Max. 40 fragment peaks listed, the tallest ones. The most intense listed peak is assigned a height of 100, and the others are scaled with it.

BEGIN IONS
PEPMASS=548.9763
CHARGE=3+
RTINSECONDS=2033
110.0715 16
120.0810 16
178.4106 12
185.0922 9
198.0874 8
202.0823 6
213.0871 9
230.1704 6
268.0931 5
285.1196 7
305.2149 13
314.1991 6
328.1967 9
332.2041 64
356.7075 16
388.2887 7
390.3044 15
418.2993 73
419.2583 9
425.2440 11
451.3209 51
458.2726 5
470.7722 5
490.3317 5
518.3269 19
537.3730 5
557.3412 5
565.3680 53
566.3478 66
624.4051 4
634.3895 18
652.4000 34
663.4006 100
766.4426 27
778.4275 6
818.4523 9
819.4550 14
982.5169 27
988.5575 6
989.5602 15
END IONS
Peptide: (tmtpro)-IFSNTDPDK(tmtpro)
P(correct): 0.99
Formula: C61[13C]14H119N13[15N]4O23
Calculated mass: 1643.9016 Da
Precursor error: +3.3 ppm
Bond coverage: 8 of 8
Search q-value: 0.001
From protein: Endoribonuclease LACTB2 (LACTB2, Q53H82)
Residues: 274-282
Neutral mass: 1643.907 Da
Identified fragments: 120.0810 [F immonium]; 185.0922 [internal DP-CO]; 202.0823 [internal SN]; 213.0871 [internal DP]; 305.2149 [cleaved tag]; 332.2041 [y3++]; 390.3044 [a1]; 418.2993 [b1]; 451.3209 [y1]; 537.3730 [a2]; 565.3680 [b2]; 566.3478 [y2]; 624.4051 [a3]; 634.3895 [b3-H2O]; 652.4000 [b3]; 663.4006 [y3]; 766.4426 [b4]; 778.4275 [y4]; 982.5169 [b6]
Likely co-fragmented peptide: (tmtpro)-NVHGINFVSPVR, charge 3, m/z 548.32; its peaks: 458.2726 [y4]; 518.3269 [b2]; 557.3412 [y5]; 818.4523 [y7]; 988.5575 [y9]

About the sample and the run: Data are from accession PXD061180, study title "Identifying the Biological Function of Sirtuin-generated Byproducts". Material from Homo sapiens was analysed. Sample details: strain: HCT116; material: cell lysate; extract: soluble fraction after 48-58 °C heat gradient; multiplexed treatments: water control, O-acetyl-ADP-ribose, ADP-ribose, nicotinamide, NAD, AMP (1 mM each). Proteins were subjected to digestion with trypsin. The spectra come from Orbitrap Fusion Lumos, and fragmentation was by HCD.